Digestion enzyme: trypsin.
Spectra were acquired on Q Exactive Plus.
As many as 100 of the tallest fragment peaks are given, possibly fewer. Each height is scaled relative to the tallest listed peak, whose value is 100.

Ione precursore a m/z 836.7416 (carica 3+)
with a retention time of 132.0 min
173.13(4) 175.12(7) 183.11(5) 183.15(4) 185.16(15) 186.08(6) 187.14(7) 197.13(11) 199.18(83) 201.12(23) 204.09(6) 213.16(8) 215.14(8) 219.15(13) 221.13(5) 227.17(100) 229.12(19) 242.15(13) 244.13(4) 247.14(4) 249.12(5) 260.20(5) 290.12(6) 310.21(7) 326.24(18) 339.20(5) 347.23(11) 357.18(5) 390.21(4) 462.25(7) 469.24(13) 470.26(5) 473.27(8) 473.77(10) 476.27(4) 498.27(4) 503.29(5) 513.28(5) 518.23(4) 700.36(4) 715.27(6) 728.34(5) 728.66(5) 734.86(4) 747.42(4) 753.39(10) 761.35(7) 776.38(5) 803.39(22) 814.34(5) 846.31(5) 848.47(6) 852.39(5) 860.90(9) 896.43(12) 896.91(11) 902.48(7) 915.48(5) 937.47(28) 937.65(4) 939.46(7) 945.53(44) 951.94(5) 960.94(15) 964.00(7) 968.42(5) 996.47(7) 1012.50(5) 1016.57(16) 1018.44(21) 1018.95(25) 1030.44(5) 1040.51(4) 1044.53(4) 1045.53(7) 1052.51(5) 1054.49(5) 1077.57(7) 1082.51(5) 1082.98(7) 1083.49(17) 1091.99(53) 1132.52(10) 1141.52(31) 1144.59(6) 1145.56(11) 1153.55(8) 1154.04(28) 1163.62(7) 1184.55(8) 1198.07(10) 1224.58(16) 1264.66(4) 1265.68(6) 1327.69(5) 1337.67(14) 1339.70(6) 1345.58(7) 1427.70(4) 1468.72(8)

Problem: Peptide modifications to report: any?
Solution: Modifications to report: none.

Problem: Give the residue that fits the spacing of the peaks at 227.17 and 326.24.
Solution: The spacing comes out at 99.07. That corresponds to valine (V), residue mass 99.07.

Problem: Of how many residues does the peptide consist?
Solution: It contains 22 residues.

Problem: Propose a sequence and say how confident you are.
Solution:
1. ILVFDEADHMLATDGFRDDSLK 0.99

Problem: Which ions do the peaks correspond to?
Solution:
- y2, 260.20
- y3, 347.23
- y4, 462.25
- y8, 937.47
- y8^2, 469.24
- y9, 1052.51
- y10, 1153.55
- y11, 1224.58
- y12, 1337.67
- y13, 1468.72
- y13^2, 734.86
- y14^2, 803.39
- y15^2, 860.90
- y16^2, 896.43
- y17^2, 960.94
- y18^2, 1018.44
- y19^2, 1091.99
- y20^2, 1141.52
- y20^3, 761.35
- y21^2, 1198.07
- b2, 227.17
- b3, 326.24
- b9, 1040.51
- y15-NH3^2, 852.39
- y17-H2O^2, 951.94
- y19-H2O^2, 1082.98
- y19-NH3^2, 1083.49
- y20-H2O^2, 1132.52
- a2, 199.18
- int(SL-CO), 173.13
- int(SL-H2O), 183.11
- int(LV-CO), 185.16
- int(SL), 201.12
- int(LV), 213.16
- int(VF-CO), 219.15
- int(VF), 247.14